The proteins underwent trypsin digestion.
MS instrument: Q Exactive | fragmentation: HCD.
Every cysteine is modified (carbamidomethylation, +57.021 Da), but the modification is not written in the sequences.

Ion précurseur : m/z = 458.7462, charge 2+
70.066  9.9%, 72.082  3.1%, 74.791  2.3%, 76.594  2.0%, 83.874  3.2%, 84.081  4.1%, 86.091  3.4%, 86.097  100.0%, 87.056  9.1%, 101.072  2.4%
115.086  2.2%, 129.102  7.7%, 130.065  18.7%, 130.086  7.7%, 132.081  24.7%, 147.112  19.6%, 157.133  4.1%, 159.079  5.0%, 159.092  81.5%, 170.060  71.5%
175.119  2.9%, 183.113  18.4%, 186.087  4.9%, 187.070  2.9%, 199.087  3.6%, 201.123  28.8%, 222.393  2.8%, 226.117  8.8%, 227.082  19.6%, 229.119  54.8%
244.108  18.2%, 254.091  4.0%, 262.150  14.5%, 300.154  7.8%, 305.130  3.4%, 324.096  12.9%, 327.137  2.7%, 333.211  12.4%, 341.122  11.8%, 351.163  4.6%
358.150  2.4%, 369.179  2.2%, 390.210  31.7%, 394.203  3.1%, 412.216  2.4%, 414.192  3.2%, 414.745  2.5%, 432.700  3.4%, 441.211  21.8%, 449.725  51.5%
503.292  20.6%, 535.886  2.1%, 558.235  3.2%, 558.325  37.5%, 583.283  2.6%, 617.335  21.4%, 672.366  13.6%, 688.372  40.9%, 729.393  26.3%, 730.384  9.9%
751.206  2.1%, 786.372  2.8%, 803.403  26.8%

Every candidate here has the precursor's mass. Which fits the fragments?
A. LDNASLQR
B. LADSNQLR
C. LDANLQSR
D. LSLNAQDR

Answer: C, LDANLQSR.

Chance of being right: 0.99
Peak assignments: 86.097: Imm-L/I; 87.056: Imm-N; 101.072: Imm-Q; 175.119: y_1; 201.123: a_2; 229.119: b_2; 262.150: y_2; 300.154: b_3; 390.210: y_3; 414.192: b_4; 503.292: y_4; 617.335: y_5; 688.372: y_6; 786.372: y_7-NH3; 803.403: y_7
Probable co-eluting peptide: WGNPQSVK/2 at m/z 458.24, with 147.112: y_1; 244.108: b_2; 333.211: y_3; 358.150: b_3; 558.325: y_5; 672.366: y_6